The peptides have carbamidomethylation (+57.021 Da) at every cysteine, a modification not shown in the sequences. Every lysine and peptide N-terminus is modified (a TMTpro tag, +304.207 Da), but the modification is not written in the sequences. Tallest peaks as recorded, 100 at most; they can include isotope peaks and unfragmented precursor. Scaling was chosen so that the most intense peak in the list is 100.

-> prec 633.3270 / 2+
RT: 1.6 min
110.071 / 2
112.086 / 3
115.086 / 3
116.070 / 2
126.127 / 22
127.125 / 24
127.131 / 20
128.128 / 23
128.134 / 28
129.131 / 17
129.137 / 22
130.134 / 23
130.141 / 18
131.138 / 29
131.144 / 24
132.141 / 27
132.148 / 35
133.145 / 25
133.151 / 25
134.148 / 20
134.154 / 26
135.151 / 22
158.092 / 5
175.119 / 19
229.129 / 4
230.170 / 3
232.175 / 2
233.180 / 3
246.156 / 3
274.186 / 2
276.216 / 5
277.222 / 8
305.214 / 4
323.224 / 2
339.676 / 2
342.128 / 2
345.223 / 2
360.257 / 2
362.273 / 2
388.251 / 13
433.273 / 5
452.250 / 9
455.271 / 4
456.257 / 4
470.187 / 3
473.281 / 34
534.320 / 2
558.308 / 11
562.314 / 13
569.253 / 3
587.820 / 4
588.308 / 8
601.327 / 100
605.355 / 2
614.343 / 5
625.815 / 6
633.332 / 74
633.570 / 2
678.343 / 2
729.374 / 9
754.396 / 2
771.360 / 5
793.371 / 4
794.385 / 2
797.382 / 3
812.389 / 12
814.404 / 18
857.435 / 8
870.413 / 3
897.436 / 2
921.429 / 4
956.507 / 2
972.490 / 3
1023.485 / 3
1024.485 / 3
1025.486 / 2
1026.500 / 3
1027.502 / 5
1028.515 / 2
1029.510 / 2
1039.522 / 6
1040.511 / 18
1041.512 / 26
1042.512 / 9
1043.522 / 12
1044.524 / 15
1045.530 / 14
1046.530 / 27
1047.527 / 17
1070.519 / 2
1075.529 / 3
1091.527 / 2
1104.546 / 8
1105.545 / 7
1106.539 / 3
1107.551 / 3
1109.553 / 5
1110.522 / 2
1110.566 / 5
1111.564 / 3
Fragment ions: y1 = 175.12, y2 = 246.16, y3 = 345.22, y4 = 473.28, y5 = 588.31, y7 = 814.40, b1 = 452.25, b3 = 678.34, b4 = 793.37, b5 = 921.43, b7 = 1091.53, y1-NH3 = 158.09, y2-NH3 = 229.13, y4-H2O = 455.27, y4-NH3 = 456.26, y7-NH3 = 797.38, b3-CH4SO = 614.34, b4-CH4SO = 729.37, b5-CH4SO = 857.44, precursor-CH4SO++ = 601.33, internal PED = 342.13, internal PEDQ = 470.19, internal PEDQV = 569.25, immonium R-NH3 = 112.09, whole tag = 305.21, reporter ion = 126.13, reporter ion = 127.13, reporter ion = 127.13, reporter ion = 128.13, reporter ion = 128.13, reporter ion = 129.13, reporter ion = 129.14, reporter ion = 130.13, reporter ion = 130.14, reporter ion = 131.14, reporter ion = 131.14, reporter ion = 132.14, reporter ion = 132.15, reporter ion = 133.15, reporter ion = 133.15, reporter ion = 134.15, reporter ion = 134.15, reporter ion = 135.15
Assignment: M(+15.99)PEDQVAR [firm, 99%]
Mods: oxidation on M1 | Molecular formula: C46[13C]7H89N13[15N]2O18S | Precursor mass error: -0.9 ppm | From protein: Neurofascin (NFASC, O94856) | Location: 527-534 | Observed mass: 1264.639 Da | Order not shown by the fragments: P2-E3

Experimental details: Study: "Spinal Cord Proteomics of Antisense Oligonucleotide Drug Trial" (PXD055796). Species sampled: Homo sapiens. Conditions of this sample: run type: fraction series; material: spinal cord tissue; extract: high-pH reversed-phase peptide fraction; fraction: 28. Proteins were subjected to digestion with trypsin. Data were collected with HCD fragmentation on Orbitrap Astral.